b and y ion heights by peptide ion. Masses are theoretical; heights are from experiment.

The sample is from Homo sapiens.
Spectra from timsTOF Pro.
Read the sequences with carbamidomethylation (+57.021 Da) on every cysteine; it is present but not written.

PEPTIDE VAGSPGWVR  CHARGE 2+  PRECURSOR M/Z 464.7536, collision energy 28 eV
517.288 35 y4
614.341 38 y5
701.373 19 y6
758.394 100 y7
829.432 66 y8

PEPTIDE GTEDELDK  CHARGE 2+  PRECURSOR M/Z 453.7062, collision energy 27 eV
375.224 87 y3
403.146 45 b4
504.266 67 y4
619.293 90 y5
645.273 57 b6
748.336 100 y6
760.300 18 b7

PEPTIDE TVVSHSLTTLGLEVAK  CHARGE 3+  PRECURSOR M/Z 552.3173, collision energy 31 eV
317.218 56 y3
413.227 50 b8^2
446.261 58 y4
524.283 41 b5
548.803 62 b11^2
559.345 26 y5
611.315 74 b6
616.366 100 y6
634.864 64 y12^2
669.867 43 b13^2
678.380 72 y13^2
724.399 32 b7
727.914 71 y14^2
729.451 39 y7
777.448 51 y15^2
825.446 48 b8
830.498 42 y8
926.494 6 b9
931.546 28 y9
1044.630 50 y10
1096.600 30 b11
1131.662 41 y11

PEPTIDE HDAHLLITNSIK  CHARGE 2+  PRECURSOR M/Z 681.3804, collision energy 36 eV
461.189 55 b4
461.272 64 y4
562.320 47 y5
574.273 70 b5
675.404 100 y6
687.357 80 b6
800.441 45 b7
901.572 38 y8
1038.631 47 y9
1102.564 49 b10
1109.668 50 y10
1224.695 57 y11

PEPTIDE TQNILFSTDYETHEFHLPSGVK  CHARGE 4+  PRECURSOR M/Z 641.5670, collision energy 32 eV
230.114 80 b2
344.156 64 b3
390.235 59 y4
457.241 58 b4
487.287 59 y5
570.325 43 b5
575.804 51 y10^2
600.372 52 y6
626.328 100 y11^2
690.849 63 y12^2
737.430 39 y7
772.381 73 y13^2
829.894 70 y14^2
880.418 49 y15^2
923.934 44 y16^2
997.468 41 y17^2
1013.541 48 y9
1054.010 85 y18^2
1150.600 36 y10

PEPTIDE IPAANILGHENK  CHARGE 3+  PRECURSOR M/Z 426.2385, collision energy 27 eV
261.156 36 y2
353.218 75 b4
390.198 18 y3
444.259 79 b9^2
467.261 44 b5
498.267 36 y9^2
527.257 45 y4
533.786 49 y10^2
580.345 28 b6
582.312 57 y11^2
584.279 100 y5
697.363 24 y6
810.447 16 y7
924.490 5 y8
995.527 38 y9
1066.564 30 y10

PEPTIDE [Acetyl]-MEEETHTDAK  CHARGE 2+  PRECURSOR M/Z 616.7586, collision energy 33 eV
218.150 96 y2
434.225 100 y4
561.186 86 b4
571.283 42 y5
662.234 99 b5
672.331 38 y6
801.374 76 y7
930.416 67 y8
1015.367 46 b8
1059.459 54 y9
1086.404 23 b9

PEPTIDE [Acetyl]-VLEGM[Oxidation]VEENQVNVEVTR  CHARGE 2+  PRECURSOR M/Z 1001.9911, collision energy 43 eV
276.167 76 y2
504.278 82 y4
717.389 86 y6
816.457 83 y7
1058.559 12 y9
1187.601 100 y10

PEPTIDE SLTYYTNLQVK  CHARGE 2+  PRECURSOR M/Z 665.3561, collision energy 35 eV
302.171 68 b3
374.240 41 y3
601.367 29 y5
702.414 32 y6
865.478 100 y7
1028.541 22 y8
1129.589 28 y9

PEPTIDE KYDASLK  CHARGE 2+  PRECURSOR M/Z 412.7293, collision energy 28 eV
347.229 39 y3
418.266 39 y4
533.293 58 y5
678.346 37 b6
696.356 100 y6

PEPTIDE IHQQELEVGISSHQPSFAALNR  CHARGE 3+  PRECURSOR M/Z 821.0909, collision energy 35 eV
379.209 33 b3
438.240 50 y8^2
507.267 72 b4
544.320 25 y5
614.315 80 y11^2
636.310 61 b5
657.831 60 y12^2
691.389 37 y6
749.394 56 b6
778.421 48 y7
792.418 57 y15^2
793.900 100 b14^2
875.473 48 y8
878.437 25 b7
913.481 56 y17^2
959.476 59 b17^2
1003.532 46 y9
1042.032 69 y19^2
1106.061 56 y20^2
1147.611 41 b10

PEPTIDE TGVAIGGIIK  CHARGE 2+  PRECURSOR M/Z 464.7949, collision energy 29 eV
258.145 50 b3
260.197 69 y2
373.281 47 y3
430.302 58 y4
487.324 87 y5
556.309 61 b7
600.408 92 y6
671.445 100 y7
770.513 61 y8
827.535 62 y9

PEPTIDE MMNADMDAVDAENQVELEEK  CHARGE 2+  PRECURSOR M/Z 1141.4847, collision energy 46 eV
276.155 50 y2
377.131 79 b3
405.198 89 y3
448.168 50 b4
518.282 73 y4
694.236 71 b6
746.393 16 y6
809.263 61 b7
874.452 76 y7
880.300 42 b8
979.368 53 b9
1094.395 76 b10
1117.537 8 y9
1303.601 100 y11
1473.707 47 y13
1588.734 27 y14

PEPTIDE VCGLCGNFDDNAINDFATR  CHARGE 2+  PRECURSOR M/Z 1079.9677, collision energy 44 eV
317.128 70 b3
430.212 44 b4
494.272 69 y4
590.242 43 b5
609.299 45 y5
647.264 51 b6
723.342 12 y6
761.307 100 b7
836.426 29 y7
907.463 34 y8
908.375 6 b8
1023.402 49 b9
1136.533 53 y10
1138.429 6 b10
1251.560 32 y11
1398.628 42 y12